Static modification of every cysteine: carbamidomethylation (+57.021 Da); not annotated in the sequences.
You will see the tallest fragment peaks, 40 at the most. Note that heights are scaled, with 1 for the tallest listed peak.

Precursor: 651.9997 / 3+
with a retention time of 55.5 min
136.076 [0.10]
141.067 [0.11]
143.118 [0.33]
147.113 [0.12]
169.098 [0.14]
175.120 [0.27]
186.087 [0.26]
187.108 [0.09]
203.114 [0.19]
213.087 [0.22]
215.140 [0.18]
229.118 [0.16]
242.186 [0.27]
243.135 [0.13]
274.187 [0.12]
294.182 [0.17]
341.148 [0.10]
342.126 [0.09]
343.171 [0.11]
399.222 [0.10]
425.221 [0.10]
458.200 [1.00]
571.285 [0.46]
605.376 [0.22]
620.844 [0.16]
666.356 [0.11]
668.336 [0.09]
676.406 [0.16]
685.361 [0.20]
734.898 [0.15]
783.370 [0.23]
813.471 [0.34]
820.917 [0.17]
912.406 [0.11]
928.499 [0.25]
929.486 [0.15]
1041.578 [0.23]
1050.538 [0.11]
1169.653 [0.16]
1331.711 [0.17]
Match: AGGQGDVEAQLDHAFAIVR
Estimated confidence: 99%
Modified residues: none | Formula: C84H132N26O28 | Precursor error: +3.5 ppm | Matched intensity: 34% | Bond coverage: 13 of 18 | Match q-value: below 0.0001 | Protein match: TetR family transcriptional regulator (OGH68_31150, A0ABY6IEP3) | Position in protein: 201-219 | Taxon: Streptomyces peucetius | Neutral mass: 1952.977 Da
Annotated peaks:
175.120,y_1+ +R
274.187,y_2+ +V
605.376,y_5+ +FAI
676.406,y_6+ +A
813.471,y_7+ +H
928.499,y_8+ +D
1041.578,y_9+ +L
1169.653,y_10+ +Q
620.844,y_11++ +A
685.361,y_12++ +E
734.898,y_13++ +V
820.917,y_15++ +GD
186.087,b_3+ +AGG

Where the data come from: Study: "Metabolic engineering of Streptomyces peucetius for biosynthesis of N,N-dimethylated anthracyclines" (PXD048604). In terms of species, the sample is from Streptomyces peucetius subsp. caesius. Digestion enzyme: trypsin. Acquisition: HCD on Q Exactive HF.